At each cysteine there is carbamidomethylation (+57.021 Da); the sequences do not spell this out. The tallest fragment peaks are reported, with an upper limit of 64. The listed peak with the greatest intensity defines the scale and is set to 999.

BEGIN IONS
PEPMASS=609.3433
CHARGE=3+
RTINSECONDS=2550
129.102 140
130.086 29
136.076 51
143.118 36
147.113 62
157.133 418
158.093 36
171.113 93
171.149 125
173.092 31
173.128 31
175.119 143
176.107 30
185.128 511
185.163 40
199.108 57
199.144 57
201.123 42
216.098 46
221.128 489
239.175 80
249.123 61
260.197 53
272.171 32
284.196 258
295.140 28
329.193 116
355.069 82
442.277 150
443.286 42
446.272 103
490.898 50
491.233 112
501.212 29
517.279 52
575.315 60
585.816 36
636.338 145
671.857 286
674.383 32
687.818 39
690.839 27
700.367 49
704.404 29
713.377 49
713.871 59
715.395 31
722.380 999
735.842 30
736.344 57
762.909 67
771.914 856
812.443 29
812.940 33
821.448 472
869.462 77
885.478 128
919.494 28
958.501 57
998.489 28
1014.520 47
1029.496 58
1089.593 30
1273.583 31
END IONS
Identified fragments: 175.119 y1 +R, 446.272 y4 +LSA, 575.315 y5 +E, 674.383 y6 +V, 885.478 y8 +PN, 1014.520 y9 +E, 585.816 y10(2+) +R, 636.338 y11(2+) +T, 671.857 y12(2+) +A, 722.380 y13(2+) +T, 771.914 y14(2+) +V, 821.448 y15(2+) +V, 185.128 b2 +AL, 284.196 b3 +V, 158.093 y1-NH3, 713.377 y13-H2O(2+), 713.871 y13-NH3(2+), 762.909 y14-H2O(2+), 812.443 y15-H2O(2+), 812.940 y15-NH3(2+), 157.133 a2, 171.149 int(VV-CO), 173.092 int(TA), 173.128 int(VT-CO), 199.144 int(VV), 201.123 int(VT), 329.193 int(ATR)
Best candidate: ALVVTATREPNVELSAR
Reliability: 0.99
PTMs: none; Theoretical neutral mass: 1825.0058 Da; Mass error: +1.3 ppm; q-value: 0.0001; Observed mass: 1825.008 Da; Order not shown by the fragments: A1-L2, P10-N11, L14-A16

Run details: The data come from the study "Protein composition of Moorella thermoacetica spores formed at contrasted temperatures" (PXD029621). Sample from Moorella thermoacetica ATCC 39073. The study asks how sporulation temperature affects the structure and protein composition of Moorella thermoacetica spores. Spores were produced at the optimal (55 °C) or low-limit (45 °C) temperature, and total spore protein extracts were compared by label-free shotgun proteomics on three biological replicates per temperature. Sample details: strain: ATCC 39073; material: spores; treatment: sporulation at 55 °C; medium: meat liver agar; extract: total spore protein extract. Digestion: trypsin. The measurements used Exactive Plus as the mass spectrometer and HCD for fragmentation.